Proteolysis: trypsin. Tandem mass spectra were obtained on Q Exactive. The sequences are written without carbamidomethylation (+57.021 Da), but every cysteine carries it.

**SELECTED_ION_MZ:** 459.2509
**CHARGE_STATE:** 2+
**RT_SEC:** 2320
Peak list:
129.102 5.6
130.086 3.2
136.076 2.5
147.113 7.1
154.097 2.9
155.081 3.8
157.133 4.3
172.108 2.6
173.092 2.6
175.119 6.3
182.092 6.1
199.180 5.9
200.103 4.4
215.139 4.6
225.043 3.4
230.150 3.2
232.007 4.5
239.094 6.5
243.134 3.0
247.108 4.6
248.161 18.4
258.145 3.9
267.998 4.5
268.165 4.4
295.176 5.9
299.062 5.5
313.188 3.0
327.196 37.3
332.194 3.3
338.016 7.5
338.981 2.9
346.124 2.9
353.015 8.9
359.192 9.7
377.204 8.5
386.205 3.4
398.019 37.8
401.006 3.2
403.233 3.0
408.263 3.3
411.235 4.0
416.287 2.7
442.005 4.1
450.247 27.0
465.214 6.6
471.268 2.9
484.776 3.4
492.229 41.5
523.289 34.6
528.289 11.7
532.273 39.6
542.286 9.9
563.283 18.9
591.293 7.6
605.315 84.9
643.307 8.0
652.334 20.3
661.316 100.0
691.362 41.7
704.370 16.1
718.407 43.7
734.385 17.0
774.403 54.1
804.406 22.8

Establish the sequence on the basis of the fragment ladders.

Precursor neutral mass is 916.487 Da (m/z 459.2509, charge state 2+).

The y ladder begins at 19.018 (water plus a proton) and is read from the C-terminus:
y1 147.113: +128.095 = K
y2 248.161: +101.048 = T
y3 377.204: +129.043 = E
y4 492.229: +115.025 = D
y5 605.315: +113.086 = L/I
y6 718.407: +113.092 = L/I
MH+ - last y ion: 199.09 = maybe A + Q; order not shown

b ions, from the N-terminus, starting at a proton (1.007):
b2 200.103: +199.096 = maybe A + Q; order not shown
b3 313.188: +113.085 = L/I

These singly charged ions give only part of the sequence: [199.096]LLDETK. Leu and Ile weigh the same, so both are written L.

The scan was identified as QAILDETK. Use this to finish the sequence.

199.096: QA, 199.096 by calculation
Whole peptide: calculated 916.487 Da, measured 916.487.

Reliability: secure, 99%
Peak assignments: [(129.10, "y1-H2O"), (130.09, "y1-NH3"), (147.11, "y1"), (172.11, "a2"), (182.09, "b2-H2O"), (200.10, "b2"), (230.15, "y2-H2O"), (248.16, "y2"), (295.18, "b3-H2O"), (313.19, "b3"), (346.12, "int. DET"), (359.19, "y3-H2O"), (377.20, "y3"), (408.26, "b4-H2O"), (450.25, "precursor-H2O(2+)"), (492.23, "y4"), (523.29, "b5-H2O"), (605.32, "y5"), (652.33, "b6-H2O"), (718.41, "y6")]